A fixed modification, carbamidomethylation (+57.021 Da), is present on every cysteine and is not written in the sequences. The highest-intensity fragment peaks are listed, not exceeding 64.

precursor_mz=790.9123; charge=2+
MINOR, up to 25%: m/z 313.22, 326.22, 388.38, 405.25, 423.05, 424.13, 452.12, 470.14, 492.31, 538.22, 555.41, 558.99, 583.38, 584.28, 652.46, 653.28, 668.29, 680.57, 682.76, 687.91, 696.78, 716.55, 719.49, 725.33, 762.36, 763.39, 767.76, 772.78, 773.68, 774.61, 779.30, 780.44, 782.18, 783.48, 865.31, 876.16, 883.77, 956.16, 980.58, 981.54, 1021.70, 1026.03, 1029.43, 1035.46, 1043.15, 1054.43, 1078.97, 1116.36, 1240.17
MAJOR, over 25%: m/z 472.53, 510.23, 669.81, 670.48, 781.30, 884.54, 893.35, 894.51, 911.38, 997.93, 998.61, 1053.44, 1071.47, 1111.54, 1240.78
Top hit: LGGIEINTICPSHGL (0.99)
Mods: only the fixed ones
Mass error: +4.6 ppm
Explained intensity: 50%
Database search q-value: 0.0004
Organism: Acetobacterium wieringae
Precursor neutral mass: 1579.810 Da
Annotation: 326.22 is y3 | 510.23 is y5 | 670.48 is y6 | 783.48 is y7 | 884.54 is y8 | 998.61 is y9 | 1111.54 is y10 | 1240.78 is y11 | 470.14 is b5 | 583.38 is b6 | 911.38 is b9 | 1071.47 is b10 | 492.31 is y5-H2O | 452.12 is b5-H2O | 780.44 is b8-H2O | 1053.44 is b10-H2O | 313.22 is a4 | 555.41 is a6 | 696.78 is b13++ or y13-H2O++ | 725.33 is b14++ or y14-H2O++ | 584.28 is b6 13C | 1054.43 is b10-H2O 13C

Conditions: The study covers Acetobacterium wieringae and Anaerotignum neopropionicum DSM 3847. Sample conditions: strain: Acetobacterium wieringae strain JM + Anaerotignum neopropionicum DSM 3847; material: cell pellet; treatment: carbon monoxide with 20 mM acetate; medium: basal medium with 1 mM formate, 0.1 g/L yeast extract, 20 mM acetate, CO/N2/CO2 (50:30:20) headspace; time: day 15; extract: SDS lysate, in-gel trypsin digest; fraction: gel slice 2. The protein sample was treated with trypsin for digestion. The spectra come from LTQ Orbitrap, and fragmentation was by CID. Low-resolution MS/MS; allow 0.5 m/z on fragment masses.